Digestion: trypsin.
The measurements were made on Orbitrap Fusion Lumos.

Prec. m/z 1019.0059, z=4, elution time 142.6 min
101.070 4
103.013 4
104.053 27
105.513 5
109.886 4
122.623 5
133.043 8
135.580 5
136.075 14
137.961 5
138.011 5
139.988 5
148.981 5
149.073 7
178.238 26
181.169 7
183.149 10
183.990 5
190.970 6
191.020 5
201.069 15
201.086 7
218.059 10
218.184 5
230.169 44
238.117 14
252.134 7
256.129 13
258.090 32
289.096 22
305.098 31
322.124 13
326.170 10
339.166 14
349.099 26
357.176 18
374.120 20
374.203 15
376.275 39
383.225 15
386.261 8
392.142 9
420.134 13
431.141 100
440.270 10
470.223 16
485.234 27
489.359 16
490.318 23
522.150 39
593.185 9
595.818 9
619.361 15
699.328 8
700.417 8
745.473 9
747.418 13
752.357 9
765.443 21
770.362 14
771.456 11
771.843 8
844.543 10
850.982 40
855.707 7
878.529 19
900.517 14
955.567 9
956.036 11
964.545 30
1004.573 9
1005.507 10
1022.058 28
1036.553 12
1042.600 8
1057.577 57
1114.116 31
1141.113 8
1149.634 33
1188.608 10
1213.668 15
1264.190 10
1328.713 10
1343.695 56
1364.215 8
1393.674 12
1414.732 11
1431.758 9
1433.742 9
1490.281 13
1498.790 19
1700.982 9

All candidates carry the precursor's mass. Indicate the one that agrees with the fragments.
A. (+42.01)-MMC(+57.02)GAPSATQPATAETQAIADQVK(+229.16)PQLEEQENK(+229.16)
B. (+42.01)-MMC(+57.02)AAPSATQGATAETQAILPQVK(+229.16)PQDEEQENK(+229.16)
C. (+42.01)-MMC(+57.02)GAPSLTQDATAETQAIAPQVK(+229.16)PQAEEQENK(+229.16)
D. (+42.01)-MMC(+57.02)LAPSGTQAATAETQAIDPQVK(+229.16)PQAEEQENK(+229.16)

The peptide is (+42.01)-MMC(+57.02)GAPSATQPATAETQAIADQVK(+229.16)PQLEEQENK(+229.16) (A).

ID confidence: 0.99
Peak identities: 1057.577 [y14++] | 1343.695 [y9+] | 230.169 [cleaved tag] | 850.982 [y10++] | 522.150 [b4+] | 376.275 [y1+] | 1149.634 [y16++] | 1114.116 [y15++] | 305.098 [b2+] | 964.545 [y12++] | 1022.058 [y13++] | 104.053 [imm. M] | 485.234 [int PSATQ] | 349.099 [int MC(+57.02)G] | 490.318 [y2+] | 289.096 [int C(+57.02)GA] | 1498.790 [y23++] | 357.176 [int PSAT] | 470.223 [int PATAE] | 619.361 [y3+] | 1213.668 [y17++] | 238.117 [int APS-H2O] | 900.517 [y11++] | 256.129 [int APS] | 420.134 [int MC(+57.02)GA] | 1490.281 [y23-NH3++] | 747.418 [y4+] | 956.036 [y12-NH3++] | 218.059 [int C(+57.02)G] | 1005.507 [y6+] | 1264.190 [y18++] | 1328.713 [y19++] | 593.185 [b5+] | 700.417 [int DQVK(+229.16)] | 1141.113 [y16-NH3++] | 133.043 [imm. C(cam)] | 201.086 [int AE] | 101.070 [imm. Q]